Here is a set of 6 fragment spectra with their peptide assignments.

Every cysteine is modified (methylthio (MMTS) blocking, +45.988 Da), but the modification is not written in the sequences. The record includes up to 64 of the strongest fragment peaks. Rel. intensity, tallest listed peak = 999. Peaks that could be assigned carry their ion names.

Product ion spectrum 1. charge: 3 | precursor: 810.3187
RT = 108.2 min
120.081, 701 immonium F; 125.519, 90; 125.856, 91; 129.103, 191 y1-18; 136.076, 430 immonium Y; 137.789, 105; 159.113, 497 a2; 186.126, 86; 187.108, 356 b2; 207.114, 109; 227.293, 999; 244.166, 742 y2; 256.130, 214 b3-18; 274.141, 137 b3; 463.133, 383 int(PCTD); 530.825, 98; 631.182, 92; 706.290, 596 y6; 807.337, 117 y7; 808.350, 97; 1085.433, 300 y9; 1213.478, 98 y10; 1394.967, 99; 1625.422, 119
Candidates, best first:
#1 SVSFPECGSEFQDYTPCTDPK, strong
PTMs: only the fixed ones
Formula: C103H149N23O37S4
Explained intensity: 71%
Observed mass: 2427.934 Da
Order not fixed by the main ion series: S1-V2, F4-F11, D13-Y14, P16-D19, P20-K21

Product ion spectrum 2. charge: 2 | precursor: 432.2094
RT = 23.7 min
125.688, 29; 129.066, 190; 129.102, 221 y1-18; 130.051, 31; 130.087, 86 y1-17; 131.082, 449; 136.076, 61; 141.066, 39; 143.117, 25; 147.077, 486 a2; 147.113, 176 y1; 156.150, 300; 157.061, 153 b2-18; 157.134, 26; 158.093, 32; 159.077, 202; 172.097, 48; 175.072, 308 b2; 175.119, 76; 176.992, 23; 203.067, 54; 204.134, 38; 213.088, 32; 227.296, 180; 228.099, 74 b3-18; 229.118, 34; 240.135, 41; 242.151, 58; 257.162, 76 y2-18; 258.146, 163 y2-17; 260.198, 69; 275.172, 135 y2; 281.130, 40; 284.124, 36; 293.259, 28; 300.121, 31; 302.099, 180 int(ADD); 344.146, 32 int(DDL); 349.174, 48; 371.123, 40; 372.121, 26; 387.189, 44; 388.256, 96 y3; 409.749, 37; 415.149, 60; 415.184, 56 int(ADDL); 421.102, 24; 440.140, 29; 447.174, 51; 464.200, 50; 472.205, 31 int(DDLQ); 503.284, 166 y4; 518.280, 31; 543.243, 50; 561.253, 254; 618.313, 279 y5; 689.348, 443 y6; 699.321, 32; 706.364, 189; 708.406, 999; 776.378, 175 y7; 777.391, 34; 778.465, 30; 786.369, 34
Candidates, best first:
#1 SSADDLQK, very strong
PTMs: none
Formula: C34H58N10O16
Explained intensity: 44%
Observed mass: 862.404 Da
Order not fixed by the main ion series: none

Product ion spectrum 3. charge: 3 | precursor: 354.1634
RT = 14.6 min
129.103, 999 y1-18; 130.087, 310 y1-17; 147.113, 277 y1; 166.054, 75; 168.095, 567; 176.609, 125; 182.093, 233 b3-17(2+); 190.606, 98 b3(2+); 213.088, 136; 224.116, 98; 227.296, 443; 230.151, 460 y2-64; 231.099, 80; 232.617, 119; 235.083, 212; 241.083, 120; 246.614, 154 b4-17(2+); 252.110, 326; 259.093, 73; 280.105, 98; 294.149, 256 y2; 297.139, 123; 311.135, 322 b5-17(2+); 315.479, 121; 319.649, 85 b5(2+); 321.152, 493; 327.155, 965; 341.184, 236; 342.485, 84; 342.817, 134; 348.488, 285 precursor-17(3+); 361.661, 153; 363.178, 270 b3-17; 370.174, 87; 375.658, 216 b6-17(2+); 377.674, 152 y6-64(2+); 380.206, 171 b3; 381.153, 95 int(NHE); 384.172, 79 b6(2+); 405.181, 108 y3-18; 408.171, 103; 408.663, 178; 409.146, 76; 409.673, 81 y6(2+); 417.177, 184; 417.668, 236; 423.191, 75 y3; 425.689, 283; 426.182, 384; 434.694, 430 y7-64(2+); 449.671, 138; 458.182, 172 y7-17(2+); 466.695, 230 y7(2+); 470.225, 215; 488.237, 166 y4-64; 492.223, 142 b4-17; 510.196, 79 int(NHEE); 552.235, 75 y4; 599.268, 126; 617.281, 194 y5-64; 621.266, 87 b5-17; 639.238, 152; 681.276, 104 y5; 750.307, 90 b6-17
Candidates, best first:
#1 KNHEEEM[+15.9949]K, very strong
PTMs: oxidation on M7
Formula: C42H69N13O17S
Explained intensity: 48%
Observed mass: 1059.468 Da
Order not fixed by the main ion series: none

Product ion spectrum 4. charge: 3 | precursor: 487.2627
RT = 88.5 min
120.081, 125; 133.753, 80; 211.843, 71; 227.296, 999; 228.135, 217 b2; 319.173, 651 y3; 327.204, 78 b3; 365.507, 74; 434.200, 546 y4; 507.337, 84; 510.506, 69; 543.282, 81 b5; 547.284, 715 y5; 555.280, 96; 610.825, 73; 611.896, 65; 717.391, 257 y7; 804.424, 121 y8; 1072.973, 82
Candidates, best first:
#1 VQVSELSGLLDGSR, very strong
PTMs: none
Formula: C61H106N18O23
Explained intensity: 59%
Observed mass: 1458.766 Da
Order not fixed by the main ion series: V1-Q2, S4-E5, G8-L9, G12-R14

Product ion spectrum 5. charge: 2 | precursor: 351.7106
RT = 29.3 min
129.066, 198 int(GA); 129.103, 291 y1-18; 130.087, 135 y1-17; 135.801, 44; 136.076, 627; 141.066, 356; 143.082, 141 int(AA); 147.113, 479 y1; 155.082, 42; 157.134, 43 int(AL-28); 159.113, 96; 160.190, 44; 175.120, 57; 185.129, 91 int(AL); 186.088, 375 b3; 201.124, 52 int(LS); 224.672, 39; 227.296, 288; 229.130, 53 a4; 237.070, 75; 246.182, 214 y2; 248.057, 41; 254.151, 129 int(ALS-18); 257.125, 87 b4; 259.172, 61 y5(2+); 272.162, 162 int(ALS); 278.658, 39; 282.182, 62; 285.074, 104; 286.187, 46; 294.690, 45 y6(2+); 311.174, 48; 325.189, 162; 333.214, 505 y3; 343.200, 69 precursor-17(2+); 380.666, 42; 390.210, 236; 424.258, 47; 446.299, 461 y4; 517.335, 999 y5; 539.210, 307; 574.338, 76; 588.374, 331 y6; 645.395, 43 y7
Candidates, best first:
#1 GGAALSVK, very strong
PTMs: none
Formula: C30H55N9O10
Explained intensity: 63%
Observed mass: 701.407 Da
Order not fixed by the main ion series: none

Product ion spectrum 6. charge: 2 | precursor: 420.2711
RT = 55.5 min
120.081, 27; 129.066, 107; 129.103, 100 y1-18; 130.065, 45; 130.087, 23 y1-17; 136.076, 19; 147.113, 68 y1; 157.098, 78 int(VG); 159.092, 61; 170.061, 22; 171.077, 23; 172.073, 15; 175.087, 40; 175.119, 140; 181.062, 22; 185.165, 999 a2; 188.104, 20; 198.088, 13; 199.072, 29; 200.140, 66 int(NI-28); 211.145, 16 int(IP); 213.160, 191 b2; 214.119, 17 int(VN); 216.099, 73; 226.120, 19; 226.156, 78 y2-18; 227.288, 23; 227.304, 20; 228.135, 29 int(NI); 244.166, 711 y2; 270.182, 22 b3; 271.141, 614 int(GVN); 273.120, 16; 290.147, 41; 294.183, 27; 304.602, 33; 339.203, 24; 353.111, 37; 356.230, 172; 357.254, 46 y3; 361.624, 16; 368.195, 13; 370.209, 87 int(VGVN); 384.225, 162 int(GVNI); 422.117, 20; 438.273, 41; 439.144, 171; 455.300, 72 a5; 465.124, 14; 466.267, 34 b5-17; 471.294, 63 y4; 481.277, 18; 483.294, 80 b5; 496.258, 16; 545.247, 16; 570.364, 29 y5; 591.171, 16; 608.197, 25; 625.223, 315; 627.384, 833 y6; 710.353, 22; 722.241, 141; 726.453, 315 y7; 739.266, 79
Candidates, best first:
#1 IVGVNIPK, very strong
PTMs: none
Formula: C39H70N10O10
Explained intensity: 70%
Observed mass: 838.528 Da
Order not fixed by the main ion series: none

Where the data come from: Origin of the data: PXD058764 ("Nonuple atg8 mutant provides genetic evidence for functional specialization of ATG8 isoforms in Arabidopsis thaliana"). In terms of species, the sample is from Arabidopsis thaliana. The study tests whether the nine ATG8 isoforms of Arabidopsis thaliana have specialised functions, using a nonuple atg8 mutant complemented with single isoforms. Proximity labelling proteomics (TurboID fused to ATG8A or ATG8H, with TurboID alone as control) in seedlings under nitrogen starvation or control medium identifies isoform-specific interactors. Sample details: strain: Col-0; material: seedlings, 7-day-old; extract: streptavidin pull-down of biotinylated proteins, on-bead trypsin digest. Enzymatic digestion was performed using trypsin. Fragment spectra were generated by HCD and measured on Orbitrap Exploris 480.